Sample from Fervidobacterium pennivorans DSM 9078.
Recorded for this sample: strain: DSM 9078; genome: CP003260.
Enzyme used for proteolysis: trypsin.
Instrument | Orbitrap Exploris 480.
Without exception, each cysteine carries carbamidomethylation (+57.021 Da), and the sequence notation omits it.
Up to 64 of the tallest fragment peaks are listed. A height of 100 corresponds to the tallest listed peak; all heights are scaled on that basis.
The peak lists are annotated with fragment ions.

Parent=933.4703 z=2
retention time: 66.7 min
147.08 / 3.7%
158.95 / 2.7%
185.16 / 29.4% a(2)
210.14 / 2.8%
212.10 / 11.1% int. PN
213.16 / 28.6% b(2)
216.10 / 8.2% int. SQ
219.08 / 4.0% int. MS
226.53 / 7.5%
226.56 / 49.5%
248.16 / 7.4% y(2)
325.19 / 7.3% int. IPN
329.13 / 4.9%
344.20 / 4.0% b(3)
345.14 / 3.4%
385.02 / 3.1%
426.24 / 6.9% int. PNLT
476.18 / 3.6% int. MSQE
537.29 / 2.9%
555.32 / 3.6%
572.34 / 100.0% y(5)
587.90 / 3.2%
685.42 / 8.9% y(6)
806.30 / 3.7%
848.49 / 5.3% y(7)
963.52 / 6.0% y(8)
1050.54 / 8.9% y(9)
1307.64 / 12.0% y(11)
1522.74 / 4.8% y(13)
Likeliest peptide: VIMSQEQSDYIPNLTK (high)
Elemental formula: C81H132N20O28S
Monoisotopic mass: 1864.9241 Da
Precursor error: +1.1 ppm
Cleavages seen: 9 of 15
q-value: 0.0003
Protein match: ABC-type transport system, periplasmic component/surface lipoprotein (Ferpe_0004, H9U9H4)
Location: 57-72